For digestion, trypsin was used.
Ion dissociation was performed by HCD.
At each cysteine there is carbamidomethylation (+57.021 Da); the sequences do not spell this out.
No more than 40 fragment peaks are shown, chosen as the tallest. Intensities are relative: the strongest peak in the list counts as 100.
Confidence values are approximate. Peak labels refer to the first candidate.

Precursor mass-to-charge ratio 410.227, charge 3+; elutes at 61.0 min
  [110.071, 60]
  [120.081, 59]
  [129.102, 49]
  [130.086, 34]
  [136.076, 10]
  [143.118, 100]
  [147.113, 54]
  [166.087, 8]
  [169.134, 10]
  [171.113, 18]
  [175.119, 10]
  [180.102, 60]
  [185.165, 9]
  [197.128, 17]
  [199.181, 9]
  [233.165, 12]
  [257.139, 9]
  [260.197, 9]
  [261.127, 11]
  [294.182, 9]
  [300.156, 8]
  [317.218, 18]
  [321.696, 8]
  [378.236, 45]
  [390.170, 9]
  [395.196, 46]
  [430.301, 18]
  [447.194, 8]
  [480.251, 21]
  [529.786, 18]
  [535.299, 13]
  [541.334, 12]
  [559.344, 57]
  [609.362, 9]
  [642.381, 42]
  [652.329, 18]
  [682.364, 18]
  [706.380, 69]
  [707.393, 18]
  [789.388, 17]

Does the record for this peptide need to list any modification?
No, nothing to report.

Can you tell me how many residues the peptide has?
11 residues long.

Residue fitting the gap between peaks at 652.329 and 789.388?
They sit 137.059 apart, and that matches histidine (H) (residue mass 137.059).

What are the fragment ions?
147.113 y1 +K, 294.182 y2 +F, 652.329 y5 +ETQ, 789.388 y6 +H, 395.196 y6^2, 480.251 y8^2 +GL, 529.786 y9^2 +V, 171.113 b2 +GL, 129.102 y1-H2O, 130.086 y1-NH3, 143.118 a2, 110.071 imm(H), 120.081 imm(F)

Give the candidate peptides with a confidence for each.
GLVGLHETQFK
Estimated probability: 99%
Close rivals: none

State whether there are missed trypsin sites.
None.

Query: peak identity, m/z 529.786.
Identity of m/z 529.786: y9^2 - the last 9 residues (VGLHETQFK), charge 2+.